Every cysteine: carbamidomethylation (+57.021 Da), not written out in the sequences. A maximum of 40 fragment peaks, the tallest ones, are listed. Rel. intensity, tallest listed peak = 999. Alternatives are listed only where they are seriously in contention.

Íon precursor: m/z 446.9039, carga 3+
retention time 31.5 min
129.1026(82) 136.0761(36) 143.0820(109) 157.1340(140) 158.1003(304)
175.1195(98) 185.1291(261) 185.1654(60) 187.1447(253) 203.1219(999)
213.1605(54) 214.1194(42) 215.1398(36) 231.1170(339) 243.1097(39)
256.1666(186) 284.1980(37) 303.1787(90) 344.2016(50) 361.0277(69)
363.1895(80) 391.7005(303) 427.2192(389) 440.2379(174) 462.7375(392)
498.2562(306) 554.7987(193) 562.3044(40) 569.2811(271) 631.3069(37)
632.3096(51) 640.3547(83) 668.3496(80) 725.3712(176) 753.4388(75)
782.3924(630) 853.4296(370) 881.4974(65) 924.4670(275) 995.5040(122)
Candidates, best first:
  MVLAAAGGVEHQR	99%
Chemical formula: C56H95N19O17S; Mass error: +1.8 ppm; Share of listed intensity explained: 84%; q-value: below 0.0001
Labelled peaks: 143.0820 (int AA); 157.1340 (int LA-28); 175.1195 (y1); 185.1291 (int LA); 185.1654 (int VL-28); 203.1219 (a2); 213.1605 (int VL); 214.1194 (int AAA); 231.1170 (b2); 256.1666 (int LAA); 284.1980 (int VLA); 303.1787 (y2); 344.2016 (b3); 363.1895 (y6^2); 391.7005 (y7^2); 427.2192 (y8^2); 440.2379 (y3); 462.7375 (y9^2); 498.2562 (y10^2); 554.7987 (y11^2); 569.2811 (y4); 668.3496 (y5); 725.3712 (y6); 782.3924 (y7); 853.4296 (y8); 924.4670 (y9); 995.5040 (y10)

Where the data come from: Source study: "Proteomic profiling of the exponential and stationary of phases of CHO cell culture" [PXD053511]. Source species: Cricetulus griseus. Sample conditions: strain: CHO-K1GS (non-antibody producing); material: cell pellet; medium: CD FortiCHO with 4 mM L-glutamine; treatment: cycloheximide before harvest; dose: 100 µg/ml for 5 min; time: 96 h (exponential phase). The protease used was trypsin. Mass spectrometer: Orbitrap Eclipse. Fragmentation method: HCD.